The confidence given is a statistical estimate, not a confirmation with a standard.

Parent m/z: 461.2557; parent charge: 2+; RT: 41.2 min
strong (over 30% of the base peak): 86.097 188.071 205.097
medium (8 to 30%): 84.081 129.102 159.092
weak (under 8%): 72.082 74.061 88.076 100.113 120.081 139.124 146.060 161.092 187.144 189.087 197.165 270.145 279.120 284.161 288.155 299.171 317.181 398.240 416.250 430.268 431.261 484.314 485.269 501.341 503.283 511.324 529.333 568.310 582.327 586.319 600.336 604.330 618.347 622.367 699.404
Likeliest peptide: TSKVSTIW - secure
Chemical formula: C42H68N10O13 | Calculated monoisotopic mass: 920.4967 Da | Mass error: +0.1 ppm | Taxon: Homo sapiens | Measured neutral mass: 920.497 Da | Residues whose order the peaks leave open: T1-S2
Fragment assignments: 205.097 -> y1; 189.087 -> b2; 317.181 -> b3; 416.250 -> b4; 503.283 -> b5; 604.330 -> b6; 299.171 -> b3-H2O; 398.240 -> b4-H2O; 485.269 -> b5-H2O; 586.319 -> b6-H2O; 699.404 -> b7-H2O; 74.061 -> a1; 161.092 -> a2; 270.145 -> VST-H2O internal; 288.155 -> VST internal; 72.082 -> imm. V; 84.081 -> imm. K-NH3; 86.097 -> imm. L/I; 159.092 -> imm. W

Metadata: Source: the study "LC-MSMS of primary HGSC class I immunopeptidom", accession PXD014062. Species sampled: Homo sapiens. Sample conditions: material: ovarian tumor tissue; clinical group: high-grade serous ovarian carcinoma; extract: MHC class I immunoprecipitated peptides (W6/32). The experiment did not involve protease digestion of the sample. The mass spectrometer used for acquisition was Q Exactive HF.